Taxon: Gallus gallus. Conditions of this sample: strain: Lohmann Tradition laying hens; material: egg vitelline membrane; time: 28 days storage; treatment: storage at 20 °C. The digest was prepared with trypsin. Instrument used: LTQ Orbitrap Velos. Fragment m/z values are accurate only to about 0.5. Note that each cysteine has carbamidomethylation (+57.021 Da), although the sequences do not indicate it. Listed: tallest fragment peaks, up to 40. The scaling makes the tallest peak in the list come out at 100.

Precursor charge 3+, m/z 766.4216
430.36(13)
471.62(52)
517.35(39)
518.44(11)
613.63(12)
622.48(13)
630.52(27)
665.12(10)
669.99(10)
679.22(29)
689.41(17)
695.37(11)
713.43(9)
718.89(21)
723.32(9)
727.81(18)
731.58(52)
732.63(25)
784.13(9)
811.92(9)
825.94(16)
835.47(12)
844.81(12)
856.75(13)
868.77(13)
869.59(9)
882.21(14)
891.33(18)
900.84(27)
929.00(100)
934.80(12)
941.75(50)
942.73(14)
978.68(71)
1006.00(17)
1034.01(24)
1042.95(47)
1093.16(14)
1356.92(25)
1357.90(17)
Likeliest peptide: ITQVGSLYHEDLPITLSAALR
Reliability: very high, 99%
Elemental formula: C103H169N27O32
Error: +0.1 ppm
Share of listed intensity explained: 64%
Cleavages seen: 11 of 20
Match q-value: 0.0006
Measured neutral mass: 2296.243 Da
Order taken from the database: I1-T2, Q3-V4, G5-S6, L7-D11, L20-R21
Peak annotations: y4 (430.36), y5 +S (517.35), y6 +L (630.52), y7 +T (731.58), y9 +PI (941.75), y9 2+ (471.62), y15 2+ (856.75), y17 2+ +GS (929.00), y19 3+ +QV (695.37), b11 2+ (622.48), b12 +L (1356.92), b12 2+ (679.22), b13 2+ +P (727.81), b14 2+ +I (784.13), b17 2+ +TLS (934.80), b19 2+ +AA (1006.00), b12-H2O 2+ (669.99), b16-H2O 2+ (882.21), b16 2+ or y16-H2O 2+ (891.33), y5 13C (518.44), y7 13C (732.63), y9 13C (942.73), b12 13C (1357.90)